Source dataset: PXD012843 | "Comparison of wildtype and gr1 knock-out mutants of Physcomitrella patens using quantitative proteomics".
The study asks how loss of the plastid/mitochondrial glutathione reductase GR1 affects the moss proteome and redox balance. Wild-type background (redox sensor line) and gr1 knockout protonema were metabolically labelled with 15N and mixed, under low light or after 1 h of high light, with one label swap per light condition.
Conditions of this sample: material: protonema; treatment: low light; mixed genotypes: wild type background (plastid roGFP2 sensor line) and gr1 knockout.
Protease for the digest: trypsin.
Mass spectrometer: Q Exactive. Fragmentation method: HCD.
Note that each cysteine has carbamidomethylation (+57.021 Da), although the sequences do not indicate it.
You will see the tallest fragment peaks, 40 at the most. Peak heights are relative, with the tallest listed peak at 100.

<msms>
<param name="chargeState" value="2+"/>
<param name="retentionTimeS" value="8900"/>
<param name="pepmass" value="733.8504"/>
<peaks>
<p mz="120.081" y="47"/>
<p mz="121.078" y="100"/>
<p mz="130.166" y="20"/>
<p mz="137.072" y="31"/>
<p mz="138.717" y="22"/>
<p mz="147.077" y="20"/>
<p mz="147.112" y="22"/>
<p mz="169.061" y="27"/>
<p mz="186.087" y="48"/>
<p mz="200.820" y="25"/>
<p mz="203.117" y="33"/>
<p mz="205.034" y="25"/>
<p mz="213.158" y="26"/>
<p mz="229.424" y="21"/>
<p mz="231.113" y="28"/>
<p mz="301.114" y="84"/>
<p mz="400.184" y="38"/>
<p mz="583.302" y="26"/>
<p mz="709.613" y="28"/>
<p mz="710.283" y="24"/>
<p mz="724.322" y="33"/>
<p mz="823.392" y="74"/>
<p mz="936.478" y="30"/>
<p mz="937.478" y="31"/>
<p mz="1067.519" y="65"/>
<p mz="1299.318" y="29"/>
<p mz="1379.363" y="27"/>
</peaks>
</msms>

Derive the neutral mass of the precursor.
1465.686 Da, which is the difference m/z − 1.00728 multiplied by 2.

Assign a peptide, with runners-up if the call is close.
GQDVMIVDEFTGR (prob. 0.99)

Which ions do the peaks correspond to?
[(120.081, "imm F"), (169.061, "b2-NH3+"), (186.087, "b2+"), (213.158, "int. IV"), (301.114, "b3+"), (400.184, "b4+"), (724.322, "y6+"), (823.392, "y7+"), (936.478, "y8+"), (937.478, "y8+ 13C"), (1067.519, "y9+")]

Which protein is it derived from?
Protein translocase subunit SecA (LOC112273257, A0A2K1IU82), residues 461 to 473.

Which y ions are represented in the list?
y6, y7, y8 and y9.

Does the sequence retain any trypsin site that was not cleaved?
Count: 0.

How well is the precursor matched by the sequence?
The error is -0.6 ppm, given a calculated m/z of 733.8508.